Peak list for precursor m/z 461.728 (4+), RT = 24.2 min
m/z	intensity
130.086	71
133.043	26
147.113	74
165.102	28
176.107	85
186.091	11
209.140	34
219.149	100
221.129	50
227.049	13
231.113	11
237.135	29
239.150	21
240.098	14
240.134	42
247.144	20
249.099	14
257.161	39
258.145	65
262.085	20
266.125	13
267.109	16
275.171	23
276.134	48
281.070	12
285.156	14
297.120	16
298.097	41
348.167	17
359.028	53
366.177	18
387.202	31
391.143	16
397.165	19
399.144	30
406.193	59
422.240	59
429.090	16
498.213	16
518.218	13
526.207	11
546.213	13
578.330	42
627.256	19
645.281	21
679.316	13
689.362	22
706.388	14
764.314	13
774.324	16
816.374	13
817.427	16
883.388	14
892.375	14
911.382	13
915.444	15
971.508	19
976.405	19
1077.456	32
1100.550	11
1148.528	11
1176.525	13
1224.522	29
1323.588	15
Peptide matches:
1. VFTC[Carbamidomethyl]HVEHQQGVFQK | high, 99%
Molecular formula: C82H122N24O23S | Calculated mass: 1842.8835 Da | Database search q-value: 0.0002 | Protein: Ig mu chain C region (IGHM, A0A3Q2H908) | Position in protein: 321-335
Annotated peaks: 147.113 y1 | 275.171 y2 | 422.240 y3 | 578.330 y5 | 706.388 y6 | 971.508 y8 | 1100.550 y9 | 247.144 b2 | 645.281 b5 | 1323.588 b11 | 130.086 y1-NH3 | 257.161 y2-H2O | 258.145 y2-NH3 | 689.362 y6-NH3 | 817.427 y7-NH3 | 219.149 a2 | 285.156 internal-QGV | 348.167 internal-HVE-H2O | 366.177 internal-HVE | 397.165 internal-C[Carbamidomethyl]HV | 399.144 internal-TC[Carbamidomethyl]H | 498.213 internal-TC[Carbamidomethyl]HV | 526.207 internal-C[Carbamidomethyl]HVE | 546.213 internal-FTC[Carbamidomethyl]H | 133.043 C(cam) immonium

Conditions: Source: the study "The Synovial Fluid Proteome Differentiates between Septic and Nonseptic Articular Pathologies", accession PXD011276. Sample: Equus caballus. Proteolysis: trypsin. Spectrometer: Q Exactive.